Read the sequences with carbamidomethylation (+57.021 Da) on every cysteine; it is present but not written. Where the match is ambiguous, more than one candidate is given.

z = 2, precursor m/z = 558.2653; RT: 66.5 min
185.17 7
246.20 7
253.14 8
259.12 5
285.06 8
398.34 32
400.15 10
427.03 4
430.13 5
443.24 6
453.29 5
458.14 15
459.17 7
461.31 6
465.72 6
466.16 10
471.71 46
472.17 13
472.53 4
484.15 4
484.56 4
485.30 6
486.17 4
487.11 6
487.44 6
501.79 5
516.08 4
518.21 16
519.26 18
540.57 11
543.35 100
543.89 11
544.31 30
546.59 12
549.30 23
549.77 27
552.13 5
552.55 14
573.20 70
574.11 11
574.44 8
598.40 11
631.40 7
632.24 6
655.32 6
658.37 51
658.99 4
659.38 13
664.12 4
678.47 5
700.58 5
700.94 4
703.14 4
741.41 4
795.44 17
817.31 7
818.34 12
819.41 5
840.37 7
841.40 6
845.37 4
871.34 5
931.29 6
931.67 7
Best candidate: [Acetyl]-MFHDPAVTR (very high, 99%)
Modifications: acetylation on the N-terminus
Precursor error: -6.2 ppm
Backbone bonds with an ion: 6 of 8
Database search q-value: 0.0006
Protein: arginine--tRNA ligase (AB1Y20_016477, A0AB34IFZ3)
Location: 1-9
Protein's organism: Prymnesium parvum
Precursor neutral mass: 1114.516 Da
Order not shown by the fragments: P5-A6, T8-R9
What each peak is:
- y(5), 543.35
- y(6) +D, 658.37
- y(7) +H, 795.44
- y(7)^2, 398.34
- y(8)^2 +F, 471.71
- b(3) +[Acetyl]-MFH, 458.14
- b(4) +D, 573.20
- b(6) +PA, 741.41
- b(7) +V, 840.37
- y(2)-NH3, 259.12
- a(3), 430.13
- prec-H2O^2, 549.30
- b(3) isotope, 459.17
- b(4) isotope, 574.11

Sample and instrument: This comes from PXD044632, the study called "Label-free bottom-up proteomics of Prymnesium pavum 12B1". Sample from Prymnesium parvum. Cleavage enzyme: trypsin. These are CID spectra acquired on Orbitrap Fusion. Fragment masses are of low resolution, good to about 0.5 m/z.